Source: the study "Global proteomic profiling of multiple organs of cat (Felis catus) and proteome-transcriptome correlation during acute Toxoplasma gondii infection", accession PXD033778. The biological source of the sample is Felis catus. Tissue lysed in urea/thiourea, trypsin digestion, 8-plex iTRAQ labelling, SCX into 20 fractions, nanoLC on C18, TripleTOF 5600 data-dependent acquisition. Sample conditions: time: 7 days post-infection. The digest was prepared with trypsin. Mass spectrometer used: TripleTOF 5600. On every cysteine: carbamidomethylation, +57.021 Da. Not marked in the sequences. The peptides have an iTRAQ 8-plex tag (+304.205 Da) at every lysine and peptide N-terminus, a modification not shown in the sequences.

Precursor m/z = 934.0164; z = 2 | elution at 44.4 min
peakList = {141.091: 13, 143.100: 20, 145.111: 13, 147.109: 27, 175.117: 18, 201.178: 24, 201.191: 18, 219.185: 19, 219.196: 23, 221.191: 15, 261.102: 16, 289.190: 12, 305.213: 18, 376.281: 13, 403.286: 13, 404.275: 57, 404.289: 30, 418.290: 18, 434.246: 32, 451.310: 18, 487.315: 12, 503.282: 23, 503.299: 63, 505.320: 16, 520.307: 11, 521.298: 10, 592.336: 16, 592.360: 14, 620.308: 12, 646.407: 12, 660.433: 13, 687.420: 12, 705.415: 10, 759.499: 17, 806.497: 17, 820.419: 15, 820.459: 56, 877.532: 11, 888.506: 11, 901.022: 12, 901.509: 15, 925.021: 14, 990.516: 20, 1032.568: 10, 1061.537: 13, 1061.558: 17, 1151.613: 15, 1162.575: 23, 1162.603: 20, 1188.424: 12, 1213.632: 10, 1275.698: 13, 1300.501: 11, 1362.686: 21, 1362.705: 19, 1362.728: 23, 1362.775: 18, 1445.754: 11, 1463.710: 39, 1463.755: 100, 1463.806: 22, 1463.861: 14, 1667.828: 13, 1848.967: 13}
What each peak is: 175.12 = y1, 305.21 = intact tag, 376.28 = a1, 404.28 = b1, 487.32 = b2-H2O, 503.30 = y4, 505.32 = b2, 592.36 = b3, 806.50 = b5, 877.53 = b6, 925.02 = prec-H2O^2, 990.52 = y8, 1061.54 = y9, 1162.58 = y10, 1275.70 = y11, 1362.71 = y12, 1445.75 = y13-H2O, 1463.76 = y13
Best candidate: VTSLTACLVDQSLR
ID confidence: 0.99
Monoisotopic mass: 1866.0188 Da
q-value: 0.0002
From protein: Thy-1 membrane glycoprotein (THY1, A0ABI7YUA5)
Location: 22-35
Taxon: Felis catus
Precursor neutral mass: 1866.018 Da
Stretches of unproven order: C7-D10, Q11-L13